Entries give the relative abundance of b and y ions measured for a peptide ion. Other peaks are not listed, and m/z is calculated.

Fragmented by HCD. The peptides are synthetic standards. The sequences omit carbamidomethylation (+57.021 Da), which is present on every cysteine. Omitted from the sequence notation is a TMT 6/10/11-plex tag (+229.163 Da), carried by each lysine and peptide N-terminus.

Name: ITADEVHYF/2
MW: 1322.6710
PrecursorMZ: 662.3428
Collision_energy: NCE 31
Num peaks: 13
166.0863 1 y(1)
329.1496 5 y(2)
343.2543 4 b(1)
444.3019 2 b(2)
466.2085 9 y(3)
498.2716 36 b(7)²⁺
515.3391 3 b(3)
565.2769 1 y(4)
579.8033 7 b(8)²⁺
630.3660 19 b(4)
759.4086 59 b(5)
858.4770 100 b(6)
995.5359 5 b(7)

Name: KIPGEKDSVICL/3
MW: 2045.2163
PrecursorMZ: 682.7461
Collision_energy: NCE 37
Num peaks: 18
132.1019 10 y(1)
292.1326 100 y(2)
294.2177 80 b(1)²⁺
350.7597 78 b(2)²⁺
405.2166 7 y(3)
427.7968 5 b(4)²⁺
492.3181 14 b(5)²⁺
587.4281 49 b(1)
670.9471 7 b(6)²⁺
700.5121 31 b(2)
728.4606 81 b(7)²⁺
771.9766 97 b(8)²⁺
821.5107 100 b(9)²⁺
878.0528 41 b(10)²⁺
1063.6019 5 y(7)
1192.6445 3 y(8)
1249.6660 2 y(9)
1346.7188 20 y(10)

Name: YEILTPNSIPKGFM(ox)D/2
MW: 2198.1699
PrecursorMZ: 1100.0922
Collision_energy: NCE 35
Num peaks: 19
393.2336 26 b(1)
522.2761 100 b(2)
635.3602 73 b(3)
748.4443 70 b(4)
842.4280 1 y(5)
849.4919 69 b(5)
858.0108 8 b(11)²⁺
886.5215 7 b(12)²⁺
939.4807 35 y(6)
946.5447 17 b(6)
960.0558 6 b(13)²⁺
1033.5735 1 b(14)²⁺
1052.5648 2 y(7)
1060.5876 6 b(7)
1139.5968 2 y(8)
1147.6196 11 b(8)
1260.7037 10 b(9)
1350.6925 8 y(10)
1451.7402 1 y(11)

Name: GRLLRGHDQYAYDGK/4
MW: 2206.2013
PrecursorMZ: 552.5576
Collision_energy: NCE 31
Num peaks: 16
356.1974 5 y(4)²⁺
376.2757 11 y(1)
378.8946 68 b(8)³⁺
421.5808 21 b(9)³⁺
433.2972 53 y(2)
475.9353 42 b(10)³⁺
499.6143 100 b(11)³⁺
548.3242 89 y(3)
553.9688 37 b(12)³⁺
567.8383 21 b(8)²⁺
592.3110 53 b(13)³⁺
631.8676 11 b(9)²⁺
711.3875 42 y(4)
713.3993 11 b(10)²⁺
748.9178 32 b(11)²⁺
782.4246 11 y(5)

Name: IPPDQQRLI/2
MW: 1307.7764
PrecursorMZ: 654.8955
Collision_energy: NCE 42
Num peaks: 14
132.1019 3 y(1)
343.2543 100 b(1)
401.2871 4 y(3)
435.2456 5 y(7)²⁺
440.3070 5 b(2)
483.7720 11 y(8)²⁺
529.3456 4 y(4)
532.8062 7 b(7)²⁺
652.3867 22 b(4)
657.4042 57 y(5)
772.4312 14 y(6)
780.4453 5 b(5)
869.4839 24 y(7)
966.5367 90 y(8)

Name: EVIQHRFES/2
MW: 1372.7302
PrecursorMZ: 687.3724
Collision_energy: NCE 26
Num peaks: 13
359.2128 20 b(1)
458.2812 17 b(2)
496.7956 36 b(6)²⁺
538.2620 4 y(4)
570.3298 8 b(7)²⁺
571.3653 15 b(3)
634.8511 100 b(8)²⁺
675.3209 16 y(5)
699.4238 25 b(4)
803.3795 18 y(6)
836.4828 11 b(5)
916.4636 25 y(7)
1015.5320 28 y(8)

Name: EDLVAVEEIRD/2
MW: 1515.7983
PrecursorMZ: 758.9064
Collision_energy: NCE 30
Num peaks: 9
403.2299 100 y(3)
474.2397 75 b(2)
686.3922 50 b(4)
692.3877 100 b(10)²⁺
757.4293 50 b(5)
856.4977 25 b(6)
985.5403 25 b(7)
1043.5731 50 y(9)
1114.5829 50 b(8)